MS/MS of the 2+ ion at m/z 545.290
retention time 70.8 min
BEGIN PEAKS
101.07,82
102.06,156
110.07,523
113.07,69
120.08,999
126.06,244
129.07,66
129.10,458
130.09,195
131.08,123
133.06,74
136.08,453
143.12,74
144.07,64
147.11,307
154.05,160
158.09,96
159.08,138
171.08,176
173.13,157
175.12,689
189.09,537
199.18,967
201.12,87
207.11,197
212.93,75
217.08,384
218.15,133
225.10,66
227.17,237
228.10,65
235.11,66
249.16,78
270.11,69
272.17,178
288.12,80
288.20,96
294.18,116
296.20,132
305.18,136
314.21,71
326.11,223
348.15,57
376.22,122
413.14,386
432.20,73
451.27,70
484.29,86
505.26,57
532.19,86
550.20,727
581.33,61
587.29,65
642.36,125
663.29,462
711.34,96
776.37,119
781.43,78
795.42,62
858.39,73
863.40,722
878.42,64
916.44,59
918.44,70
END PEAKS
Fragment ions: 175.12 y1, 326.11 y2, 413.14 y3, 550.20 y4, 663.29 y5, 776.37 y6, 863.40 y7, 432.20 y7^2, 227.17 b2, 314.21 b3, 158.09 y1-NH3, 532.19 y4-H2O, 296.20 b3-H2O, 199.18 a2, 173.13 int IS-CO, 201.12 int IS, 225.10 int HS, 451.27 int SIIH, 110.07 H immonium
Proposed peptide: LISIIHSC(triox)R - 90%
Mods: trioxidation on C8; Elemental formula: C45H80N14O15S; Calculated mass: 1088.5648 Da; Bond coverage: 7 of 8; Source protein: Extended synaptotagmin-1 (Esyt1, Q3U7R1); Position in protein: 976-984; Species: Mus musculus

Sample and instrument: Sample source (organism): Mus musculus. Sample details: genotype: wild type; material: lung; extract: integral membrane fraction (carbonate-extracted); time: adult. Proteins were cut into peptides with trypsin.